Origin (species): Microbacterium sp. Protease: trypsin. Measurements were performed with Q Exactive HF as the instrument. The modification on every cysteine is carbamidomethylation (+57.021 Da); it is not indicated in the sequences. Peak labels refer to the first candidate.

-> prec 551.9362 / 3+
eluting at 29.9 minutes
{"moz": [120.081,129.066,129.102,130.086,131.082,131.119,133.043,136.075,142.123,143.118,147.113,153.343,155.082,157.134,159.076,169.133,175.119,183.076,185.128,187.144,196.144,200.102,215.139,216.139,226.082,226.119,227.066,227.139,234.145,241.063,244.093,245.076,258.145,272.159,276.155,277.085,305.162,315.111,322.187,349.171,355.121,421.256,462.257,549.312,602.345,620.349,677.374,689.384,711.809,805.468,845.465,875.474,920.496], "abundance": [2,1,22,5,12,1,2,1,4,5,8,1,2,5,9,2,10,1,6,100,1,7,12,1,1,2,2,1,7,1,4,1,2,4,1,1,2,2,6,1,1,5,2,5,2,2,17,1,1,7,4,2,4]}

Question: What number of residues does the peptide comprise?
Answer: 14 amino acid residues.

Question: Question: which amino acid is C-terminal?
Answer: Arginine, i.e. R.

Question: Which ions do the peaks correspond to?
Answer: [(120.08, "imm. F"), (129.07, "int(GA)"), (175.12, "y1"), (187.14, "a2"), (200.10, "int(AQ)"), (215.14, "b2"), (227.07, "int(DE-H2O)"), (244.09, "int(QD)"), (245.08, "int(DE)"), (277.09, "int(EM[Oxidation])"), (305.16, "y2-NH3"), (322.19, "y2"), (421.26, "y3"), (549.31, "y4"), (620.35, "y5"), (677.37, "y6"), (805.47, "y7"), (920.50, "y8")]

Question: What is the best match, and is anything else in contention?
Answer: {"TLQDEM[Oxidation]DKGAQVFR": 0.99}